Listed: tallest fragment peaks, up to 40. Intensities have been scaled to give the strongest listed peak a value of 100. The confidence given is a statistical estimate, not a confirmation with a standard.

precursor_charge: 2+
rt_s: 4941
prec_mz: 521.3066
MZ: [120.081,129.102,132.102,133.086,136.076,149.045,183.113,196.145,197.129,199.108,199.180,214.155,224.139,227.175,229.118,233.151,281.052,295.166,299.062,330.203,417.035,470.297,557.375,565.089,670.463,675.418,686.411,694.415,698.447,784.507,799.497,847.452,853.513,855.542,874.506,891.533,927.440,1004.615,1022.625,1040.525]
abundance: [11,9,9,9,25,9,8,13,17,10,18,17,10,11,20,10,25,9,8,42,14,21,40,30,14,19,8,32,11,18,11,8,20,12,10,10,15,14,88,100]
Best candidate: GEANLGLRLV, 90%
Chemical formula: C45H80N14O14
Monoisotopic mass: 1040.5978 Da
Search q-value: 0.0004
From protein: Scavenger receptor cysteine-rich type 1 protein M160 (CD163L1, Q9NR16)
Species: Homo sapiens
What each peak is:
y5	557.38
y6	670.46
y7	784.51
y8	855.54

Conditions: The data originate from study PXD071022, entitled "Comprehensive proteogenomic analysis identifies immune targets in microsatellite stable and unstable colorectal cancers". Sample: Homo sapiens. Sample conditions: material: primary tumor tissue (large intestine); clinical group: mucinous adenocarcinoma; extract: HLA class I peptides (W6/32 immunoprecipitation). The peptides went into the measurement without being digested by a protease. Acquisition instrument: Orbitrap Ascend.